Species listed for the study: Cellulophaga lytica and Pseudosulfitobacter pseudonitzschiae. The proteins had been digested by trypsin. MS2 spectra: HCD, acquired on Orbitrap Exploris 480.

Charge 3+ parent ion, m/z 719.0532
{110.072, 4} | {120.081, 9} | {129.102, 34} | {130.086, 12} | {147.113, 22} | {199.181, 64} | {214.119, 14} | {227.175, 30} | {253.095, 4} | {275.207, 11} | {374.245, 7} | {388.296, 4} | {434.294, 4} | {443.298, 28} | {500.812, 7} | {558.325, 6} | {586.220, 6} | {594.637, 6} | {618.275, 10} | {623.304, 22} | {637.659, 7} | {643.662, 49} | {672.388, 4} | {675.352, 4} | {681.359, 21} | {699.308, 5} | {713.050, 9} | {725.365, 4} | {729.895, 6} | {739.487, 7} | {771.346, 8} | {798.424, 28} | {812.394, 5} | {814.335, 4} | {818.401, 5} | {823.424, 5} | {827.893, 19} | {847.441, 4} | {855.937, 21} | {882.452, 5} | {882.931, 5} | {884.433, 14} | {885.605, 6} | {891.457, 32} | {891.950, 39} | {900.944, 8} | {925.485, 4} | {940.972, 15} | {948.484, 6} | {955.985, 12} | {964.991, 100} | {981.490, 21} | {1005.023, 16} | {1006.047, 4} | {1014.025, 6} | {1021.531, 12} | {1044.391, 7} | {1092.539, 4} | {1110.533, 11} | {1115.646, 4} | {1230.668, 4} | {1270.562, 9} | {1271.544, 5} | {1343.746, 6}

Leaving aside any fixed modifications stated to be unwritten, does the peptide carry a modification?
Modifications to report: none.

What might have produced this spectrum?
#1 IIFADHDIDDDERVLIKK	0.99

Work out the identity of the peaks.
110.072 → immonium H
120.081 → immonium F
129.102 → y1-H2O
130.086 → y1-NH3
147.113 → y1
199.181 → a2
227.175 → b2
253.095 → int. DH
275.207 → y2
374.245 → b3
388.296 → y3
434.294 → y7-H2O²⁺
443.298 → y7²⁺
500.812 → y8²⁺
558.325 → y9²⁺
594.637 → y15³⁺
643.662 → y16³⁺
681.359 → y17³⁺
713.050 → precursor-H2O³⁺
729.895 → y12²⁺
798.424 → y13²⁺
812.394 → b7
827.893 → b14²⁺
855.937 → y14²⁺
882.452 → y15-H2O²⁺
884.433 → b15²⁺
891.457 → y15²⁺
925.485 → b8
940.972 → b16²⁺
955.985 → y16-H2O²⁺
964.991 → y16²⁺
1005.023 → b17²⁺
1021.531 → y17²⁺
1115.646 → y9
1230.668 → y10
1270.562 → b11
1343.746 → y11
Looks chimeric with: GGVLEGTSIPDTYK (2+), giving b3 214.119, y5 623.304, y7 823.424, y9 981.490, y10 1110.533